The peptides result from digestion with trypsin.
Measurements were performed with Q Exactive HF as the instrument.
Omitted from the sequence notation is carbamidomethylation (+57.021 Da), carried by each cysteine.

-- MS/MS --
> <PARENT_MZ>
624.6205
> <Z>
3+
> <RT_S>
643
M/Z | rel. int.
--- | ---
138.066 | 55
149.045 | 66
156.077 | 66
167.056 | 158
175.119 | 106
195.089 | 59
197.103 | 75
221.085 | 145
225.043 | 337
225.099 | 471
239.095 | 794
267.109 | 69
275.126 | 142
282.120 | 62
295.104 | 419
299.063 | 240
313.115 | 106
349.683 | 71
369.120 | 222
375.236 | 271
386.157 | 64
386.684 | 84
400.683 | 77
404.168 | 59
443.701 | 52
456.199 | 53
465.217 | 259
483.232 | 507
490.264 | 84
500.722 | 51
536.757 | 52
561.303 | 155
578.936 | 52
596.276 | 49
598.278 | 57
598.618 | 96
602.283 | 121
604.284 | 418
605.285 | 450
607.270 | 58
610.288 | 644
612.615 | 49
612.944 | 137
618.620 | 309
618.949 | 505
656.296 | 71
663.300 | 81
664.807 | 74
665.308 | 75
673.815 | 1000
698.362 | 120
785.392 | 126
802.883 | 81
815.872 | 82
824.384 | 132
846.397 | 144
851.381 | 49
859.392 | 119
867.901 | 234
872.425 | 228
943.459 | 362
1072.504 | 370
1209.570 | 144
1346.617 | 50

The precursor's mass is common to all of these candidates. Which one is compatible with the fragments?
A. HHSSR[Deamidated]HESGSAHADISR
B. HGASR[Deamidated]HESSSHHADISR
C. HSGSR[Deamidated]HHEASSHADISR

C; HSGSR[Deamidated]HHEASSHADISR.

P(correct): 90%
Peak labels:
- y1, 175.119
- y3, 375.236
- y4, 490.264
- y5, 561.303
- y6, 698.362
- y6^2, 349.683
- y7, 785.392
- y8, 872.425
- y9, 943.459
- y10, 1072.504
- y10^2, 536.757
- y11, 1209.570
- y11^2, 605.285
- y12, 1346.617
- y12^2, 673.815
- y15^2, 824.384
- y16^2, 867.901
- y16^3, 578.936
- b2, 225.099
- b3, 282.120
- b6, 663.300
- b7^2, 400.683
- b9^2, 500.722
- y11-H2O^2, 596.276
- y12-H2O^2, 664.807
- y12-NH3^2, 665.308
- y15-NH3^2, 815.872
- y16-NH3^2, 859.392
- b8-H2O^2, 456.199
- a2, 197.103
- prec-H2O^3, 618.620
- prec-NH3^3, 618.949
- int. HE, 267.109
- int. HH, 275.126
- int. HHE-H2O, 386.157
- int. HHE, 404.168